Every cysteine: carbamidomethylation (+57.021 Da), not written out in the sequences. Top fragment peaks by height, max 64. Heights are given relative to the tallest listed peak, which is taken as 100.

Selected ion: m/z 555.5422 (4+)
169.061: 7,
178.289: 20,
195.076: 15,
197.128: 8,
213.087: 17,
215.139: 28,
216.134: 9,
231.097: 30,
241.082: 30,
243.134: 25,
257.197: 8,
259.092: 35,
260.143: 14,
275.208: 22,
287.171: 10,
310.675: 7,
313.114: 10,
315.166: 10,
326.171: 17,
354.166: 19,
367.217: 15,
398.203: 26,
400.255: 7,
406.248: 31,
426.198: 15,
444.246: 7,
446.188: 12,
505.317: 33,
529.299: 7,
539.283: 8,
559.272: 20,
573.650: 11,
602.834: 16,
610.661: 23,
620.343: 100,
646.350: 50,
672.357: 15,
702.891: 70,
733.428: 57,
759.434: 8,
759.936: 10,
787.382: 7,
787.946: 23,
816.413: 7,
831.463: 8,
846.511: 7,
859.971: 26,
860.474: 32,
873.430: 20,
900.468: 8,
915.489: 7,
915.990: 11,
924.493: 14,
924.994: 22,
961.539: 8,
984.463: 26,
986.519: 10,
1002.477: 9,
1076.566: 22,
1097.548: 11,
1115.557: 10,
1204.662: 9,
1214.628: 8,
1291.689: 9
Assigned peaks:
y5: 620.343
y12++: 702.891
y6: 733.428
y11++: 646.350
b2: 259.092
y4: 505.317
y16++ 13C: 860.474
y3: 406.248
a2: 231.097
b2-H2O: 241.082
internal-EI-CO: 215.139
y16++: 859.971
internal-EI: 243.134
y14++: 787.946
y2: 275.208
y17++ 13C: 924.994
y9: 1076.566
b3-H2O: 354.166
y10++: 602.834
y6++: 367.217
internal-MK: 260.143
y17++: 924.493
internal-SKDD: 446.188
y17-H2O++ 13C: 915.990
y16+++: 573.650
y13++ 13C: 759.936
internal-GSGI: 315.166
y11: 1291.689
y10: 1204.662
internal-SK: 216.134
y8: 961.539
y2-H2O: 257.197
y15++: 831.463
y13++: 759.434
internal-LSKD: 444.246
y7: 846.511
y17-H2O++: 915.489
y5++: 310.675
Peptide matches:
- EEIEGSGILSKDDIIDVMKK (0.99)
PTMs: none
Formula: C95H163N23O35S
Monoisotopic mass: 2218.1403 Da
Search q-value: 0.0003
Source protein: DNA-directed RNA polymerase subunit beta (rpoB, P0A8V4)
Residues: 412-431
Precursor neutral mass: 2218.140 Da

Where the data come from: Material from Escherichia coli was analysed. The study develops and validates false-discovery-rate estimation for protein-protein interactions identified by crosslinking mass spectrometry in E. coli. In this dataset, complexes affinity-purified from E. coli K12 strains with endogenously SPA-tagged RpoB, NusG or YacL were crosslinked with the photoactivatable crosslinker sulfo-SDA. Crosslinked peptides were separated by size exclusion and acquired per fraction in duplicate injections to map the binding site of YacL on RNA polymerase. Experimental condition: run type: fraction series; strain: K12; material: affinity pull-down eluate from cell lysate; genotype: SPA-tagged yacL; treatment: anti-FLAG pull-down, bait YacL; extract: sulfo-SDA crosslinked tryptic peptides, peptide size exclusion fraction; fraction: SEC fraction 07. Enzymatic digestion was performed using trypsin. The data come from Orbitrap Fusion Lumos.